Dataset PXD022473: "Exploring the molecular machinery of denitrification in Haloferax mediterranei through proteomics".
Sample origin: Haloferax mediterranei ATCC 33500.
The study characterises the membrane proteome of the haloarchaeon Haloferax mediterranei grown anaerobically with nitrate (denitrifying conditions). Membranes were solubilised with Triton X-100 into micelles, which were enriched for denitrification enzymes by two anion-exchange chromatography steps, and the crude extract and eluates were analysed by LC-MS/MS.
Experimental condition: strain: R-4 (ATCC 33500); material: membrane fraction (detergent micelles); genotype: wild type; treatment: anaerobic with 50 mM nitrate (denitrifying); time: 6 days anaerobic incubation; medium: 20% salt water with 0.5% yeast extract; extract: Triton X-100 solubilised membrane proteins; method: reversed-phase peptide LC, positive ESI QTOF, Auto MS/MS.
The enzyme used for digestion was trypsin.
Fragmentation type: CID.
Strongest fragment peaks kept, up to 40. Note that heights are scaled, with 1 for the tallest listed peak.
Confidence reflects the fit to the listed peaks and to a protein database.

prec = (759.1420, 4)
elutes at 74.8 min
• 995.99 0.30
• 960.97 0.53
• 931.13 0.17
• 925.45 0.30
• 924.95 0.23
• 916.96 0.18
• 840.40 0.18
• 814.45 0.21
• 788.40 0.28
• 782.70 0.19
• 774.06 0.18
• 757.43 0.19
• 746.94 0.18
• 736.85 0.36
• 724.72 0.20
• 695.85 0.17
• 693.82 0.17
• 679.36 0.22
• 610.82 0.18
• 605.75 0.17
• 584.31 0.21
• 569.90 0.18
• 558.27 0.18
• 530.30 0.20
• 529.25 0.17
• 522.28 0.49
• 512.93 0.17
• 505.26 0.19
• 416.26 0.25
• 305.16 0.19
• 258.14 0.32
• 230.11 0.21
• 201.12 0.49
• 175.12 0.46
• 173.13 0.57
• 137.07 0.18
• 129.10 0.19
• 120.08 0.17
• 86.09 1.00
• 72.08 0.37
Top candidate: TVGVQK(+43.01)GTTGAAAADSLKEEFDGNLNIQR [very low, 35%]
Measured neutral mass: 3032.539 Da
Peak labels: {"y1": 175.12, "y3": 416.26, "y4": 530.30, "y6": 757.43, "y13(2+)": 788.40, "y16(2+)": 924.95, "y18(2+)": 995.99, "b2": 201.12, "b3": 258.14, "b8": 814.45, "b11(2+)": 522.28, "b13-18(2+)": 584.31, "a2": 173.13, "internal-TGA": 230.11, "immonium V": 72.08, "immonium L/I": 86.09, "y16(2+) isotope": 925.45}